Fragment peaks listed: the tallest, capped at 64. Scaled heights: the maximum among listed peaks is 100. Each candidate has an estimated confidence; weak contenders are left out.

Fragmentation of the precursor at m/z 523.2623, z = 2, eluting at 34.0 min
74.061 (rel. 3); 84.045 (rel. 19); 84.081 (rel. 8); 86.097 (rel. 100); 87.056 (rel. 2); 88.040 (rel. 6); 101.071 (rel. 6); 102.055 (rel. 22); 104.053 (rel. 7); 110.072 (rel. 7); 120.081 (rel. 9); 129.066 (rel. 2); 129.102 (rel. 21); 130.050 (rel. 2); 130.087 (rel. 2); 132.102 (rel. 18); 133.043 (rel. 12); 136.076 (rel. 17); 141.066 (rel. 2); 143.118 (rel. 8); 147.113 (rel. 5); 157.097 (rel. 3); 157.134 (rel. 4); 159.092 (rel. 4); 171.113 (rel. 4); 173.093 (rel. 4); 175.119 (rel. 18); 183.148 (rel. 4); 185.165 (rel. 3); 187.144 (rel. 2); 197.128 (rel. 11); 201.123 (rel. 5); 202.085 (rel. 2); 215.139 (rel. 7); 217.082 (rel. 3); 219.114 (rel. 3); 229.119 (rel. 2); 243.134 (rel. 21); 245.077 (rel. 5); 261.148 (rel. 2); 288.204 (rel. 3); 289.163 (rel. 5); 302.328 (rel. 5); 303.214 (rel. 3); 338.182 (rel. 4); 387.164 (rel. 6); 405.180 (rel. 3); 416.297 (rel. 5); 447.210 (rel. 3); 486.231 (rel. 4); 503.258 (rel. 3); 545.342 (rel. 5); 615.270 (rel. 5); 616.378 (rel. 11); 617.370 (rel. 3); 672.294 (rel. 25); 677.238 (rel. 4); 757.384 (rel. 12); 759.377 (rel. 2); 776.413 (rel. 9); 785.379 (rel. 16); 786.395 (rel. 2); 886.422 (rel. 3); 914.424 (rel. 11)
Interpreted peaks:
86.097  imm(L/I)
672.294  b_6
102.055  imm(E)
243.134  y_2-H2O
84.045  imm(E-H2O)
132.102  y_1
785.379  b_7
757.384  a_7
914.424  b_8
88.040  imm(D)
387.164  b_3
615.270  b_5
486.231  b_4
886.422  a_8
261.148  y_2
Candidates:
1. RDDVEGLEL | 99%
Mods: none
Chemical formula: C43H72N12O18
Monoisotopic mass: 1044.5088 Da
Error: +1.2 ppm
Share of listed intensity explained: 50%
Backbone bonds with an ion: 6 of 8
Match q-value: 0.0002

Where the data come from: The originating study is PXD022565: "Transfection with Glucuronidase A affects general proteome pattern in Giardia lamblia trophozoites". The sample material stems from Giardia duodenalis assemblage B. Recorded for this sample: strain: WBC6; material: trophozoites; genotype: wild type (untransfected); medium: modified TYI-S-33. The protease here was trypsin. Measured on Q Exactive HF (HCD).